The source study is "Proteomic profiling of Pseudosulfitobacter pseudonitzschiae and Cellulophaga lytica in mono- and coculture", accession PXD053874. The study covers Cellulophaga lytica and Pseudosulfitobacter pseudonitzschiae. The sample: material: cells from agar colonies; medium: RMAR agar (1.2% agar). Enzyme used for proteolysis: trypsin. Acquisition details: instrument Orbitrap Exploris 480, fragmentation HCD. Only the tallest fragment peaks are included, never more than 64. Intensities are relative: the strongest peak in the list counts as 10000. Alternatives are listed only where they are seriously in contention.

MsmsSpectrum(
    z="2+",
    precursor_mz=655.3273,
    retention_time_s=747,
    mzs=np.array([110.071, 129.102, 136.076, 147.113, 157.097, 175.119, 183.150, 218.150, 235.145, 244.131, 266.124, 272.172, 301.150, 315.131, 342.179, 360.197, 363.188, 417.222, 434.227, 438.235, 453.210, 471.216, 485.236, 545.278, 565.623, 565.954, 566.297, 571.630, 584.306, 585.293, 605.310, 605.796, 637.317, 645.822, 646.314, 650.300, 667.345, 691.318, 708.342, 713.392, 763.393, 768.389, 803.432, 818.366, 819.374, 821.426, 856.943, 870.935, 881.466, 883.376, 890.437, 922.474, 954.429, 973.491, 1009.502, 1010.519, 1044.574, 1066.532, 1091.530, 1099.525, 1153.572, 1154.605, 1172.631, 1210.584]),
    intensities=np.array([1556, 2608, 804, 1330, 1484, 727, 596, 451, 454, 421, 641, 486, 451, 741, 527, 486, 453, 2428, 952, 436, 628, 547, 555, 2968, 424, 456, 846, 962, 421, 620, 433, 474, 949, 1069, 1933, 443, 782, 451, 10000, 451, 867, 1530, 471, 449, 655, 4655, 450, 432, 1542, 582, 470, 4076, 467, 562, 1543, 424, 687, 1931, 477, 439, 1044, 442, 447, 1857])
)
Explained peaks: 175.119 = y1 +R, 360.197 = y3 +AN, 417.222 = y4 +G, 545.278 = y5 +Q, 708.342 = y6 +Y, 821.426 = y7 +I, 922.474 = y8 +T, 1009.502 = y9 +S, 1066.532 = y10 +G, 1153.572 = y11 +S, 1210.584 = y12 +G, 605.796 = y12++, 157.097 = b2 +VG, 244.131 = b3 +S, 301.150 = b4 +G, 691.318 = y6-NH3, 471.216 = b6-H2O, 584.306 = b7-H2O, 129.102 = a2, 646.314 = p-H2O++, 136.076 = immonium Y
Assignment: VGSGSTIYQGANR, probability 0.99
Modifications: none
Monoisotopic mass: 1308.6422 Da
Precursor mass error: -1.7 ppm
Matched intensity: 59%
Backbone bonds with an ion: 11 of 12
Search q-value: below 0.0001
Taxon: Cellulophaga lytica
Stretches of unproven order: A11-N12
Probable co-eluting peptide: KPEETKEPETKENTVITTQYQK [z=4] - 147.113 = y1, 438.235 = y3, 566.297 = y4, 667.345 = y5, 768.389 = y6